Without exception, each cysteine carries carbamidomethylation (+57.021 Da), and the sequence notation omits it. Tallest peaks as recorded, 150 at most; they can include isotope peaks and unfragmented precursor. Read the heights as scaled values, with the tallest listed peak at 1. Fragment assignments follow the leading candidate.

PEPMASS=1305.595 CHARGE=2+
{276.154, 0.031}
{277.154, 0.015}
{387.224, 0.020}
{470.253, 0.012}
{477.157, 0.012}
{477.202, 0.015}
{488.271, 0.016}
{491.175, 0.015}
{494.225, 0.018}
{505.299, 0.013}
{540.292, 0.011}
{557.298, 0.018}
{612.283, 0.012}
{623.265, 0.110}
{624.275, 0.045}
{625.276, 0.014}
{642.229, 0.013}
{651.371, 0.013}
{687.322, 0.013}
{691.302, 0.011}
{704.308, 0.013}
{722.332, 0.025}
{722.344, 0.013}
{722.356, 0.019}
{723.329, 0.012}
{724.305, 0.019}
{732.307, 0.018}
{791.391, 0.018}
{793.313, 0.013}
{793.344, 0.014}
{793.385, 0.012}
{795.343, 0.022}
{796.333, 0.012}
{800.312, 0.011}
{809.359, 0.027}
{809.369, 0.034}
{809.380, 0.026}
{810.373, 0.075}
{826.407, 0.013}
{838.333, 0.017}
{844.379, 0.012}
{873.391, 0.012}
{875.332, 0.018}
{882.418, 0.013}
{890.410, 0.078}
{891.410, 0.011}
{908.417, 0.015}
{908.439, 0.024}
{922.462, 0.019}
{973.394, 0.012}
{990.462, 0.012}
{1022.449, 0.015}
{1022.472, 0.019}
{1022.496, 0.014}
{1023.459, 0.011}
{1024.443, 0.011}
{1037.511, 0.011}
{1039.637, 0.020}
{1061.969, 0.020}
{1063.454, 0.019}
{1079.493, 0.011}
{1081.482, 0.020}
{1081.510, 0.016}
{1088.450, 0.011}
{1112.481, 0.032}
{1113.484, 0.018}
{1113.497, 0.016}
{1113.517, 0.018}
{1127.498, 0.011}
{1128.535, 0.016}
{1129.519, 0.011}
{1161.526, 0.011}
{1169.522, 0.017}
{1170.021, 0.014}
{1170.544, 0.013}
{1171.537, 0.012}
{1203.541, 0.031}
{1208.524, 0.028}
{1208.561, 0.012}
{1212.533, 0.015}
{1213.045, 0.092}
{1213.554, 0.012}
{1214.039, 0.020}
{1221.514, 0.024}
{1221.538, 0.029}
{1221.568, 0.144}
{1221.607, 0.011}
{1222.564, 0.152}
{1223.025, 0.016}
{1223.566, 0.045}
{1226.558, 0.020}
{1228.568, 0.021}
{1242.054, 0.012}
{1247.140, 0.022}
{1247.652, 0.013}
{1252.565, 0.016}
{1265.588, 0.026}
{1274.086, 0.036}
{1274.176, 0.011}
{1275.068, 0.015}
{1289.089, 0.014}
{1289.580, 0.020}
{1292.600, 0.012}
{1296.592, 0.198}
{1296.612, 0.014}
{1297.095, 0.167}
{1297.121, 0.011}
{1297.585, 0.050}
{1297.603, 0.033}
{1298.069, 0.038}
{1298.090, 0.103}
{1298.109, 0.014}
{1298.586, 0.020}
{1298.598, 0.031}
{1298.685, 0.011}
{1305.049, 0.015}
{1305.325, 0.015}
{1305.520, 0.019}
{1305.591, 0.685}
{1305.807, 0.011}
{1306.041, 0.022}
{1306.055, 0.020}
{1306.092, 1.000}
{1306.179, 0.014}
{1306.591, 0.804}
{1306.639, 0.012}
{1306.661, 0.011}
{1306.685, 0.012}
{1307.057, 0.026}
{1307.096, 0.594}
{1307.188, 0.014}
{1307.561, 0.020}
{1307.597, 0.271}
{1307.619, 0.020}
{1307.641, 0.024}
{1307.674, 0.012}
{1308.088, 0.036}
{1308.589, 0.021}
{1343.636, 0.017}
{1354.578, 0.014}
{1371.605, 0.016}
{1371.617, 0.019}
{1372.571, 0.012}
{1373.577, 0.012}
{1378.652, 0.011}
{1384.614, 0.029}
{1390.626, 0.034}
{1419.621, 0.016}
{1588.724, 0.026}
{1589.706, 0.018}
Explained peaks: 276.15 is y2 | 387.22 is b4 | 470.25 is b5-H2O | 477.20 is y3-NH3 | 488.27 is b5 | 494.23 is y3 | 623.27 is y4 | 722.33 is y5 | 723.33 is y5 isotope | 795.34 is b7 | 809.37 is y6 | 890.41 is b8-H2O | 891.41 is b8-H2O isotope | 908.42 is b8 | 922.46 is y7 | 1022.47 is b9 | 1061.97 is y17²⁺ | 1079.49 is b10 | 1112.48 is y18²⁺ | 1203.54 is y10-H2O | 1208.56 is b11-H2O | 1212.53 is y20²⁺ | 1221.57 is y10 | 1222.56 is y10 isotope | 1223.57 is y10 2nd isotope | 1226.56 is b11 | 1296.59 is precursor-H2O²⁺ | 1297.10 is precursor-H2O²⁺ isotope | 1297.59 is precursor-H2O²⁺ 2nd isotope | 1297.60 is precursor-H2O²⁺ 2nd isotope | 1298.09 is precursor-H2O²⁺ 3rd isotope | 1298.11 is precursor-H2O²⁺ 3rd isotope | 1305.59 is precursor²⁺ | 1371.61 is b12-H2O | 1372.57 is b12-NH3 | 1373.58 is b12-NH3 isotope | 1384.61 is y11 | 1588.72 is y13
Shortlist:
- SVSLTCM(+15.99)INGFYPSDISVEW(+31.99)EK (90%)
Modified residues: oxidation on M7 and dioxidation on W20; Calculated monoisotopic mass: 2609.1666 Da; Cleavages seen: 15 of 21; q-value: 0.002

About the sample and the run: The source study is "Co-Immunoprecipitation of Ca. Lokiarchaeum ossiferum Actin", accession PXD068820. Species of origin: Candidatus Lokiarchaeum ossiferum. Conditions of this sample: material: formaldehyde-crosslinked cell lysate; treatment: anti-Lokiactin antibody pull-down; extract: immunoprecipitation, on-bead digest. The proteins underwent trypsin digestion. Run on timsTOF HT.